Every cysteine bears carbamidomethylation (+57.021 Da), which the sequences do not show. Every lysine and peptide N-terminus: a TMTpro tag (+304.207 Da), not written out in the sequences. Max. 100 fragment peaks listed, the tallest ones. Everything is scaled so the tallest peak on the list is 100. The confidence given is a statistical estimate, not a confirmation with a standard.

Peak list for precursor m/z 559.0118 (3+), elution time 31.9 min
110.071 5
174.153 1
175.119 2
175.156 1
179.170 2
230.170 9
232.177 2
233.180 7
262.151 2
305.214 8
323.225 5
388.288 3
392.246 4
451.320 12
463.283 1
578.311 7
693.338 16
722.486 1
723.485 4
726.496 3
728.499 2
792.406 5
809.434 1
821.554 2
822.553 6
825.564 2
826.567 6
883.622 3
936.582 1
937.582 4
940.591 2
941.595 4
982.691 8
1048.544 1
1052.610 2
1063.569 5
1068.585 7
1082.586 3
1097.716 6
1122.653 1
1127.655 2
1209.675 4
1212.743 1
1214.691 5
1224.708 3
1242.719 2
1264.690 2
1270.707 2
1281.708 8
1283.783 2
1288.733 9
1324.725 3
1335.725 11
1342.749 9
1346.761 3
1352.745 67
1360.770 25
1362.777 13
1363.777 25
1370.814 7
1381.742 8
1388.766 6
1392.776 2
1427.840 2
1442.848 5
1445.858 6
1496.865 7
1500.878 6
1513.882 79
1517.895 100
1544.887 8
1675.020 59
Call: SADDVKK
How sure: 0.90
Runners-up: none close
Mods: only the fixed ones; Monoisotopic mass: 1674.0134 Da; Precursor mass error: +0.1 ppm; Explained intensity: 20%; Backbone bonds with an ion: 6 of 6; Species: Rattus norvegicus; Measured neutral mass: 1674.014 Da; Order taken from the database: none
Peaks accounted for:
- 1675.020: parent+
- 693.338: b4+
- 451.320: y1+
- 305.214: whole tag
- 982.691: y3+
- 578.311: b3+
- 1097.716: y4+
- 792.406: b5+
- 392.246: b1+
- 1224.708: b6+
- 883.622: y2+
- 1283.783: y6+
- 1212.743: y5+
- 463.283: b2+

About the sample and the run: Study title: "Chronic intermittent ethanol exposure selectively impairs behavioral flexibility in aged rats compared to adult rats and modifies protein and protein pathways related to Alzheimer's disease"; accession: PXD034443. Organism of origin: Rattus norvegicus. Experimental condition: material: hippocampus; time: aged (70 weeks old at start); tmt mix: ethanol gavage and water gavage rats; fraction: 4. Proteins were digested with trypsin. Note that the instrument was Q Exactive HF.